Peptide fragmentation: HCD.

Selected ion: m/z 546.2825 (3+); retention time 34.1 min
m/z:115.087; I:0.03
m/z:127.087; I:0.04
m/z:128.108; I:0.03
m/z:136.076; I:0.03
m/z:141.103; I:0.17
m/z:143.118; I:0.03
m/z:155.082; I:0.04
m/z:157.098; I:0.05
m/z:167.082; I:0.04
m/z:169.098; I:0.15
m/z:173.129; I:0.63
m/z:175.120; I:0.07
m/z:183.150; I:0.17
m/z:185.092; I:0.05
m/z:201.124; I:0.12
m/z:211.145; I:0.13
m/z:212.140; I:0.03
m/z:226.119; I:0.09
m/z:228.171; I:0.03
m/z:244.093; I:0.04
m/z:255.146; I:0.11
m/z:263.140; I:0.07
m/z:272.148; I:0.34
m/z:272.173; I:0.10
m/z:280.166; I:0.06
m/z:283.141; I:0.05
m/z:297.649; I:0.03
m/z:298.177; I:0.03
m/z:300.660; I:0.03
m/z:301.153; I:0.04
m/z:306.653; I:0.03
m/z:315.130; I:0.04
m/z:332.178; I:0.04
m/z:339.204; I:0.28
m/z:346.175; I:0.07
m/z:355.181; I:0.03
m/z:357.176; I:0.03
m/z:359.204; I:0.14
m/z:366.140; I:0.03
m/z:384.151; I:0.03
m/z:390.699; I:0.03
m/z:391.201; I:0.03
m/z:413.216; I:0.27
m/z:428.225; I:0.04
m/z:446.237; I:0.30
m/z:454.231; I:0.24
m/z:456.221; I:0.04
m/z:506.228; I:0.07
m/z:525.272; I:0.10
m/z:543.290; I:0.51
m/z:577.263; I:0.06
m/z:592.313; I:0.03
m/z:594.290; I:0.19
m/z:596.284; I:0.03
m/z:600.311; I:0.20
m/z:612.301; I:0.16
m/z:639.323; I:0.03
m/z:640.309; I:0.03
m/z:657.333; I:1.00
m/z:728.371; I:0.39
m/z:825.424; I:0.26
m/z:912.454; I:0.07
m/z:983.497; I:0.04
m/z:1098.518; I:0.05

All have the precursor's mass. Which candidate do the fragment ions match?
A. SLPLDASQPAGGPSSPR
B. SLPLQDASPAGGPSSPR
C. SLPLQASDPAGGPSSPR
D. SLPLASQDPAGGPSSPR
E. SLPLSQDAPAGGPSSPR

B fits best.

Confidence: very high, 99%
Fragment matches: {"175.12": "y1", "272.17": "y2", "359.20": "y3", "446.24": "y4", "543.29": "y5", "272.15": "y5^2", "600.31": "y6", "300.66": "y6^2", "657.33": "y7", "728.37": "y8", "825.42": "y9", "413.22": "y9^2", "912.45": "y10", "983.50": "y11", "1098.52": "y12", "201.12": "b2", "298.18": "b3", "255.15": "y2-NH3", "428.23": "y4-H2O", "263.14": "y5-H2O^2", "639.32": "y7-H2O", "640.31": "y7-NH3", "280.17": "b3-H2O", "173.13": "a2", "127.09": "internal GP-CO", "141.10": "internal PA-CO", "155.08": "internal GP", "157.10": "internal SP-CO", "167.08": "internal SP-H2O", "169.10": "internal PA", "183.15": "internal LP-CO", "185.09": "internal SP", "211.15": "internal LP", "226.12": "internal PAG", "244.09": "internal QD", "283.14": "internal PAGG", "315.13": "internal QDA", "339.20": "internal PLQ", "357.18": "internal LQD", "454.23": "internal PLQD", "525.27": "internal PLQDA", "612.30": "internal PLQDAS"}